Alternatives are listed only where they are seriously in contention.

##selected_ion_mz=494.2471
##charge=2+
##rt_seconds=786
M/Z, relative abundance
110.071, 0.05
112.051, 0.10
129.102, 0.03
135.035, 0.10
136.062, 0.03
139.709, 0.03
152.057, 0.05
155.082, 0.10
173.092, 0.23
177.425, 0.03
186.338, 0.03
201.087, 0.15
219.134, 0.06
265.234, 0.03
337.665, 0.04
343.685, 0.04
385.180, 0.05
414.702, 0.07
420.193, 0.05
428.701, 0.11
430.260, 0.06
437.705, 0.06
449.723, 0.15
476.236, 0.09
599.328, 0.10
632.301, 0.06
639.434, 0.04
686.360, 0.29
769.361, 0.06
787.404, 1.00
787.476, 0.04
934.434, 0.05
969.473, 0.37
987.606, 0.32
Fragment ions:
  219.134 y2
  599.328 y5
  686.360 y6
  343.685 y6++
  787.404 y7
  201.087 b2
  632.301 b6
  769.361 b7
  385.180 b7++
  428.701 b8++
  449.723 y8-H2O++
  420.193 b8-NH3++
  173.092 a2
  110.071 immonium H
Best match: AETSSRHSL, probability 0.99
Elemental formula: C39H66N14O16
Monoisotopic mass: 986.4781 Da
Precursor mass error: +1.5 ppm
Share of listed intensity explained: 59%
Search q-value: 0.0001
Source protein: Cytosolic endo-beta-N-acetylglucosaminidase (ENGASE, Q8NFI3)
Position in protein: 531-539
Organism: Homo sapiens
Measured neutral mass: 986.480 Da
Stretches of unproven order: A1-E2, S5-R6

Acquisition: This sample is of Homo sapiens origin. Sample conditions: material: primary tumor tissue (sigmoid colon); clinical group: colon adenocarcinoma; extract: HLA class I peptides (W6/32 immunoprecipitation). Proteolytic digestion was not part of the sample preparation. Recorded on Orbitrap Ascend.